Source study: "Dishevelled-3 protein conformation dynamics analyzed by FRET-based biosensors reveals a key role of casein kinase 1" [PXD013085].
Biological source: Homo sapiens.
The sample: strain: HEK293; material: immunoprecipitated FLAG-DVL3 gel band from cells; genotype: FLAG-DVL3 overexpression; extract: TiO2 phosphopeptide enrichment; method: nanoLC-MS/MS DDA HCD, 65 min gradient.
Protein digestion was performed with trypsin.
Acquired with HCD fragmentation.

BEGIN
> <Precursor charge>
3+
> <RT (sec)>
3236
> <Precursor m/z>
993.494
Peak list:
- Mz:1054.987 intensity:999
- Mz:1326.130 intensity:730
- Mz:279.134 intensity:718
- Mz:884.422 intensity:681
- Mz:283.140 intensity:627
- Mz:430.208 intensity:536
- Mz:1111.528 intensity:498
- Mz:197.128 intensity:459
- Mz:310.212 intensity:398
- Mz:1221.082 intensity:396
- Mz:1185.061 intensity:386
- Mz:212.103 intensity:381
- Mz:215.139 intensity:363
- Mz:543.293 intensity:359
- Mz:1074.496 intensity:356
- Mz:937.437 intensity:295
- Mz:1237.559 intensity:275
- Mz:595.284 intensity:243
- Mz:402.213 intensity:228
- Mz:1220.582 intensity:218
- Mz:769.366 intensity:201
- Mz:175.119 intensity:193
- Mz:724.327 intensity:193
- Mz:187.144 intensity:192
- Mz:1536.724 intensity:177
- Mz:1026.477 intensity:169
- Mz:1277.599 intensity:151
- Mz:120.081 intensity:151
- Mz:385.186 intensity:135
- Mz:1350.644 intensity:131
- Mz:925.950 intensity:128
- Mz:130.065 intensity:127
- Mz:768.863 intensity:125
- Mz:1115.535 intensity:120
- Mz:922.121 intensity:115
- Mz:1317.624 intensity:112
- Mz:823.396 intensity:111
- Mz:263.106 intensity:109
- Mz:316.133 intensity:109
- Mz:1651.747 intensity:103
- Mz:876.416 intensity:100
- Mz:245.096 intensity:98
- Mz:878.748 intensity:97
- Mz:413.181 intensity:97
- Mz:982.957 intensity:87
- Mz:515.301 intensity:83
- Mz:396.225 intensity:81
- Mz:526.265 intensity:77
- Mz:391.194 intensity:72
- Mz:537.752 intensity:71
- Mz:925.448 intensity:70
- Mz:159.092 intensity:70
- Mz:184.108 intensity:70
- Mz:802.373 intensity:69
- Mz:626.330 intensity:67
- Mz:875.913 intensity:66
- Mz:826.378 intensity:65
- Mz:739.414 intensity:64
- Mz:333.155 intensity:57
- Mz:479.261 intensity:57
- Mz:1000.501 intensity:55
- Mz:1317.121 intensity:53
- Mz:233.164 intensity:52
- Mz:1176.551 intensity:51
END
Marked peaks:
- y1, 175.119
- y3, 391.194
- y5, 595.284
- y6, 724.327
- y7, 823.396
- y8, 937.437
- y9, 1074.496
- y9^2, 537.752
- y10, 1237.559
- y11, 1350.644
- y12, 1536.724
- y12^2, 768.863
- y13, 1651.747
- y13^2, 826.378
- y14^2, 875.913
- y15^2, 925.448
- y16^2, 982.957
- y17^2, 1026.477
- y18^2, 1054.987
- y19^2, 1111.528
- y20^2, 1185.061
- y21^2, 1220.582
- y22^2, 1277.599
- y23^2, 1326.130
- y23^3, 884.422
- y24^3, 922.121
- b2, 215.139
- y20-17^2, 1176.551
- y23-18^2, 1317.121
- y23-17^2, 1317.624
- b2-18, 197.128
- b3-18, 310.212
- b7-18, 739.414
- a2, 187.144
- internal PN-28, 184.108
- internal PN, 212.103
- internal PNA, 283.140
- internal NAF, 333.155
- internal IPNA, 396.225
- internal PNAF, 430.208
- internal PNAFI, 543.293
- imm. F, 120.081
- imm. W, 159.092
- y12^2 13C, 769.366
- y14^2 13C, 876.416
- y15^2 13C, 925.950
- y21^2 13C, 1221.082
Best candidate: ITIPNAFIGSDVVDWLYHNVEGFTDR
P(correct): 0.99
Chemical formula: C137H200N34O41; Matched intensity: 83%; Cleavages seen: 22 of 25; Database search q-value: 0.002; Residues the ladder does not order: I1-T2, G22-F23, T24-D25